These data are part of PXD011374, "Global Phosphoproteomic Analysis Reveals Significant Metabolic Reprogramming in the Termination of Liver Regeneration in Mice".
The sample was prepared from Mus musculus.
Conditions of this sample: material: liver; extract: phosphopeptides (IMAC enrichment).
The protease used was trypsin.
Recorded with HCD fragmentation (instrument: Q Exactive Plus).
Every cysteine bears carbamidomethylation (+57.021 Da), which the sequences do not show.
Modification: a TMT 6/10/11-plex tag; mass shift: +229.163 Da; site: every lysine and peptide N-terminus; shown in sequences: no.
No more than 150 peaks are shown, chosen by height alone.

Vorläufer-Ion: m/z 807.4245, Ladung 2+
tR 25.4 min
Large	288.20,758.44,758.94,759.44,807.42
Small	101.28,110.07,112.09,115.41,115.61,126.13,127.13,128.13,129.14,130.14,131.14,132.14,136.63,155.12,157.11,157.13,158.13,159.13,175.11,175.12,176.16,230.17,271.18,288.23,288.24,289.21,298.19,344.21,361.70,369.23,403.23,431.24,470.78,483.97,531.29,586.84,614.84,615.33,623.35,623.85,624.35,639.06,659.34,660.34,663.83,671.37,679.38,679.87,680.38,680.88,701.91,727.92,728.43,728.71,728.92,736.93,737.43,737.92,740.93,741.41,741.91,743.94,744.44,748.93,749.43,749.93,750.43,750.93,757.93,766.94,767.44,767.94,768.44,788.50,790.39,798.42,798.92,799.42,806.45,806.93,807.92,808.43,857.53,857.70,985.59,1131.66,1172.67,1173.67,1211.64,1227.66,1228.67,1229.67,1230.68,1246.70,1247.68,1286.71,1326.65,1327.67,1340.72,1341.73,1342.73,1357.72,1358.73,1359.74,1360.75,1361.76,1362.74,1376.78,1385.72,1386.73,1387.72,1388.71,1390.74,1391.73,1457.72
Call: NSKS[Phospho]QQDLR
Chance of being right: 0.50
Not ruled out: NS[Phospho]KSQQDLR (0.50)
Protein match: Protein transport protein Sec16B (Sec16b, Q91XT4) | Location: 50-58 | Species: Mus musculus | Measured neutral mass: 1612.834 Da
Explained peaks (best match):
  112.09 imm(R-NH3)
  126.13 reporter
  127.13 reporter
  128.13 reporter
  129.14 reporter
  130.14 reporter
  131.14 reporter
  132.14 reporter iso1
  157.11 y1-H2O
  175.12 y1
  230.17 whole tag
  271.18 y2-NH3
  288.20 y2
  289.21 y2 iso1
  344.21 b1
  403.23 y3
  531.29 y4
  614.84 b7-H3PO4²⁺
  615.33 b7-H3PO4²⁺ iso1
  659.34 y5
  660.34 y5 iso1
  663.83 b7²⁺
  671.37 b8-H3PO4²⁺
  758.44 precursor-H3PO4²⁺
  758.94 precursor-H3PO4²⁺ iso1
  759.44 precursor-H3PO4²⁺ iso2
  788.50 b3
  798.42 precursor-H2O²⁺
  798.92 precursor-NH3²⁺
  799.42 precursor-NH3²⁺ iso1
  807.42 precursor²⁺
  807.92 precursor²⁺ iso1
  857.53 b4-H3PO4
  985.59 b5-H3PO4
  1172.67 y8-H3PO4
  1173.67 y8-H3PO4 iso1
  1228.67 b7-H3PO4
  1229.67 b7-H3PO4 iso1
  1326.65 b7